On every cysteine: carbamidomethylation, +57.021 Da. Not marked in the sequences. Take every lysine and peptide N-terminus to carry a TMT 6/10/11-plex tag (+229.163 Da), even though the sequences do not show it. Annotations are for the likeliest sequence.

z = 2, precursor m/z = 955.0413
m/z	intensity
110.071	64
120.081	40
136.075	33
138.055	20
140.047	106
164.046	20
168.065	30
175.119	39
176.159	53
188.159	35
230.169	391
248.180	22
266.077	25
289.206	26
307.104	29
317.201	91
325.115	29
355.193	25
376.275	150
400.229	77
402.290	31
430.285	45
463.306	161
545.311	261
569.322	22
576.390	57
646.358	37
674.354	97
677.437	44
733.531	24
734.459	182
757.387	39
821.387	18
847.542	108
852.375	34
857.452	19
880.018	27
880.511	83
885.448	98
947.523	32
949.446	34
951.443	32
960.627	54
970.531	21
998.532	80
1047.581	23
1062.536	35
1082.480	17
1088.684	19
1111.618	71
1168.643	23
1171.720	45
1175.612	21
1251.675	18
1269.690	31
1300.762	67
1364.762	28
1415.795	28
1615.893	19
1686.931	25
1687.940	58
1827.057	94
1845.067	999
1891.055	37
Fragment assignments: whole tag = 230.169, a1 = 289.206, b1 = 317.201, y1 = 376.275, a2 = 402.290, b2 = 430.285, y2 = 463.306, b3 = 545.311, y3 = 576.390, a4 = 646.358, b4 = 674.354, y4 = 677.437, y5 = 734.459, b5-CH4SO = 757.387, b5 = 821.387, y6 = 847.542, b6-CH4SO = 885.448, b6 = 949.446, y7 = 960.627, b7-CH4SO = 998.532, b7 = 1062.536, y8 = 1088.684, b8-CH4SO = 1111.618, b9-CH4SO = 1168.643, y9-CH4SO = 1171.720, b8 = 1175.612, b10-CH4SO = 1269.690, y10-CH4SO = 1300.762, y10 = 1364.762, y11-CH4SO = 1415.795
ID: SLDEM(ox)QLLGTISK - almost certain
PTMs: oxidation on M5
Molecular formula: C77[13C]8H147N17[15N]2O27S
Calculated monoisotopic mass: 1908.0644 Da
Precursor error: +1.9 ppm
Matched intensity: 52%
Cleavages seen: 12 of 12
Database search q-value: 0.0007
Source protein: Choline/carnitine acyltransferase domain-containing protein (NEMVEDRAFT_v1g95805, A7RW65)
Residues: 592-604
Taxon: Nematostella vectensis
Observed mass: 1908.068 Da

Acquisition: Species of origin: Nematostella vectensis. Peptides were generated by digestion with trypsin. What were the spectra measured on? Q Exactive.